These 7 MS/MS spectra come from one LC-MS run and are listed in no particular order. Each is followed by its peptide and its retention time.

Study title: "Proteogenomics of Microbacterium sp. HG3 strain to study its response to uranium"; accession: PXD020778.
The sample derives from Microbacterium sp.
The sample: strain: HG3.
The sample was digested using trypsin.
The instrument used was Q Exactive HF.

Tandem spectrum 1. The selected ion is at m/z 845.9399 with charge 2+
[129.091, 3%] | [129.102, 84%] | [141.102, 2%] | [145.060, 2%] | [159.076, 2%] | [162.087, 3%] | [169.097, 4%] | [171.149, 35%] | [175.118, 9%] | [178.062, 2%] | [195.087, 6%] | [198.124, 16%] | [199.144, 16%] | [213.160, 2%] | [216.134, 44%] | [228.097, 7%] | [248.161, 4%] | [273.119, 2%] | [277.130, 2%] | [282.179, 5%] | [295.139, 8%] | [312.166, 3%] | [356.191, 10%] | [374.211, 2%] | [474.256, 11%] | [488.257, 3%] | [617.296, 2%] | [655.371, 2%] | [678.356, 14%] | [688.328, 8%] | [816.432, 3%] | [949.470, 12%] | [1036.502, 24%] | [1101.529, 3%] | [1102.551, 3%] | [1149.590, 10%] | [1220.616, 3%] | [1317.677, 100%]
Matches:
1. GTSKPALSGVDFEVQR - very strong
Ion assignments: 1317.68 y12 | 216.13 internal SK | 1036.50 y9 | 198.12 internal SK-H2O | 678.36 y5 | 949.47 y8 | 1149.59 y10 | 356.19 b4-H2O | 175.12 y1 | 228.10 b3-H2O | 282.18 internal PAL | 169.10 internal PA | 1220.62 y11 | 655.37 b7 | 145.06 internal SG | 159.08 b2 | 141.10 internal PA-CO
Eluted at 40.1 min

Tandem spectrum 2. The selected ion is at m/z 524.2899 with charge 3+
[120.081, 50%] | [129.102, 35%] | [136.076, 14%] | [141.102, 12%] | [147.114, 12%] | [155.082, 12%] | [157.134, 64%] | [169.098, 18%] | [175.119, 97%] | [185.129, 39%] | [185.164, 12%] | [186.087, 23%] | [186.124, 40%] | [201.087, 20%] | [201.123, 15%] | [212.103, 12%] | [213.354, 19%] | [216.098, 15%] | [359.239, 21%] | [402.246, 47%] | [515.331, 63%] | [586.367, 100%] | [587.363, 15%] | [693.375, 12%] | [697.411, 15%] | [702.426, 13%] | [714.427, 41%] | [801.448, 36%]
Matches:
1. LANAEASLSQALNLR - very strong
Ion assignments: 586.37 y5 | 175.12 y1 | 157.13 a2 | 515.33 y4 | 402.25 y3 | 714.43 y6 | 185.13 b2 | 186.09 internal AN | 201.09 internal AE | 201.12 internal SL | 216.10 internal SQ
Eluted at 73.4 min

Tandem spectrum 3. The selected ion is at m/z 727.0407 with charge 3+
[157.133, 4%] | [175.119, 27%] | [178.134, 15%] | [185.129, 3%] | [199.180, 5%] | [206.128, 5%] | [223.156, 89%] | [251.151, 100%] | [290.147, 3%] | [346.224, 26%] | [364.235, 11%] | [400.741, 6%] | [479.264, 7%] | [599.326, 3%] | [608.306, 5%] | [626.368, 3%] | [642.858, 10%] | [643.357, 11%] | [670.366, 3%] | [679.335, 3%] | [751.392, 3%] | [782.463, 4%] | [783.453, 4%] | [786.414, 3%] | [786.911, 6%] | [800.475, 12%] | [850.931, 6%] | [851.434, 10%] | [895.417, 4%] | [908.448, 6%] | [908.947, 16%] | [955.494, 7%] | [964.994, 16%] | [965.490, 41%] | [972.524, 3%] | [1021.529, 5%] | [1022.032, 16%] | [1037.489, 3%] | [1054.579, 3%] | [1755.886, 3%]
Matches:
1. HLIDEATDAAAVGDLAGLRDR - very strong
Ion assignments: 251.15 b2 | 223.16 a2 | 175.12 y1 | 346.22 b3-H2O | 964.99 y19^2+ | 800.48 y7 | 364.24 b3 | 643.36 y13^2+ iso1 | 642.86 y13^2+ | 851.43 y17^2+ iso1 | 479.26 b4 | 955.49 y9-NH3 | 908.45 y18^2+ | 400.74 y7^2+ | 850.93 y17^2+ | 1021.53 y20^2+ | 608.31 b5 | 895.42 b8 | 782.46 y7-H2O | 783.45 y7-NH3 | 157.13 internal LA-CO | 185.13 internal LA | 1037.49 b10 | 786.41 y16^2+ | 972.52 y9 | 679.34 b6 | 290.15 y2 | 599.33 y5-NH3 | 670.37 y6-NH3
Eluted at 64.7 min

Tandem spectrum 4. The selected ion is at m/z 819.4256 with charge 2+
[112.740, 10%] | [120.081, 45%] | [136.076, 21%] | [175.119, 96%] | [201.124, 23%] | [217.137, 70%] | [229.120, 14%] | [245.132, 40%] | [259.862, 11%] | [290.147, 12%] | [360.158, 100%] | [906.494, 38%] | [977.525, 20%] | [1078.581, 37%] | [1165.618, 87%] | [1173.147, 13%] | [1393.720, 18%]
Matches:
1. MLDISTASTTTLIDR - very strong
Ion assignments: 360.16 b3 | 175.12 y1 | 1165.62 y11 | 217.14 a2 | 245.13 b2 | 906.49 y8 | 1078.58 y10 | 201.12 internal IS | 977.53 y9 | 1393.72 y13 | 229.12 internal LD | 290.15 y2
Eluted at 72.6 min

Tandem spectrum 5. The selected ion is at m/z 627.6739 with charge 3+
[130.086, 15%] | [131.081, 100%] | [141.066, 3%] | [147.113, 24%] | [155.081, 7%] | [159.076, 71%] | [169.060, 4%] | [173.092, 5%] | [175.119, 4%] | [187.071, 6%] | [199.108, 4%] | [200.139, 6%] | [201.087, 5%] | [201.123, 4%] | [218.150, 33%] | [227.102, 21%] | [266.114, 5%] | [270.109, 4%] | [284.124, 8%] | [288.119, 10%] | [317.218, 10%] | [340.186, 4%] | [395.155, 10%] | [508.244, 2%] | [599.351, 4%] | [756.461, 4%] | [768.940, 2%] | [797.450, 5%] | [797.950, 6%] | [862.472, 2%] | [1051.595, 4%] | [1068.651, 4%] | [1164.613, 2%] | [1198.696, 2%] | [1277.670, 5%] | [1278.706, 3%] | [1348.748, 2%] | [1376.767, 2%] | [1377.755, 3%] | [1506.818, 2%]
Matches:
1. SAEGPELEGVRPAASLVAK - very strong
Ion assignments: 131.08 a2 | 159.08 b2 | 218.15 y2 | 147.11 y1 | 227.10 internal PE | 130.09 y1-NH3 | 288.12 b3 | 317.22 y3 | 284.12 internal EGP | 155.08 internal GP | 187.07 internal EG | 797.95 y16^2+ iso1 | 200.14 y2-H2O | 266.11 internal EGP-H2O | 201.09 internal AE | 797.45 y16^2+ | 173.09 internal AE-CO | 340.19 internal PEL | 199.11 internal PE-CO | 270.11 b3-H2O | 1068.65 y11 | 756.46 y8 | 599.35 y12^2+ | 169.06 internal EG-H2O | 201.12 y2-NH3 | 141.07 b2-H2O | 768.94 y15^2+
Eluted at 45.1 min

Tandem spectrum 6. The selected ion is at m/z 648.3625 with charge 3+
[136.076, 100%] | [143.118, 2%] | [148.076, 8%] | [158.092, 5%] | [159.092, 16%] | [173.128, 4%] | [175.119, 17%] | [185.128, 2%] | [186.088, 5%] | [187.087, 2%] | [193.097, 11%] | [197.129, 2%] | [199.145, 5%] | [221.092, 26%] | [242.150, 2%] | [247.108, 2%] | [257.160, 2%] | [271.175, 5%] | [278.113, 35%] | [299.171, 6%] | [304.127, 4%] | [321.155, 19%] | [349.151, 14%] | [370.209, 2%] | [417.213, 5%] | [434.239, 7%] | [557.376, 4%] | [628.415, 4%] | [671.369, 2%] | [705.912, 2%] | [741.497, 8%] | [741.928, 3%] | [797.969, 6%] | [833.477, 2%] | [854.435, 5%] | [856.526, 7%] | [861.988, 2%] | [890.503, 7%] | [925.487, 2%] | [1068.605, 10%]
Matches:
1. YGGALASVRPDDLAAIVVR - very strong
Ion assignments: 136.08 Imm-Y | 278.11 b3 | 221.09 b2 | 321.16 a4 | 175.12 y1 | 349.15 b4 | 193.10 a2 | 1068.61 y10 | 741.50 y7 | 890.50 y18^2+ | 856.53 y8 | 299.17 internal GGAL | 797.97 y15^2+ | 199.15 internal VV | 186.09 internal GGA | 158.09 y1-NH3 | 628.42 y6 | 557.38 y5 | 861.99 y17^2+ | 185.13 internal AL | 705.91 y13^2+ | 833.48 y16^2+ | 257.16 y2-NH3 | 242.15 internal GAL
Eluted at 80.0 min

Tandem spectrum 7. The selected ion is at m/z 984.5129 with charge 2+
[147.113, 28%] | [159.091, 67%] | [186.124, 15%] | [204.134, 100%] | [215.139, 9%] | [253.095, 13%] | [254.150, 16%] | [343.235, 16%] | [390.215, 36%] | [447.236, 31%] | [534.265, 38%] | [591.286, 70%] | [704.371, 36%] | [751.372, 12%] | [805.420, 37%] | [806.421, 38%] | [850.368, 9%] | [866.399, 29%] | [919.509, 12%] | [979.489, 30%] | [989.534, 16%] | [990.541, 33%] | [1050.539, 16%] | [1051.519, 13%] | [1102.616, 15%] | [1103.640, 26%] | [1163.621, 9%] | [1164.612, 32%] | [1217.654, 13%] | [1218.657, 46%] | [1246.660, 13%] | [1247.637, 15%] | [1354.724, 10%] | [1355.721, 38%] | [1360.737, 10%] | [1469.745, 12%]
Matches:
1. LTGVENHDIALTLGSGWGK - very strong
Ion assignments: 204.13 y2 | 591.29 y6 | 159.09 Imm-W | 806.42 y8 iso1 | 534.27 y5 | 805.42 y8 | 390.22 y3 | 704.37 y7 | 447.24 y4 | 979.49 b9 | 866.40 b8 | 147.11 y1 | 254.15 b3-H2O | 1050.54 b10 | 989.53 y10 | 1102.62 y11 | 186.12 y2-H2O | 1247.64 b12-NH3 | 1246.66 b12-H2O | 1217.65 y12 | 253.10 internal HD | 751.37 b7 | 1354.72 y13 | 1163.62 b11 | 215.14 b2
Eluted at 67.7 min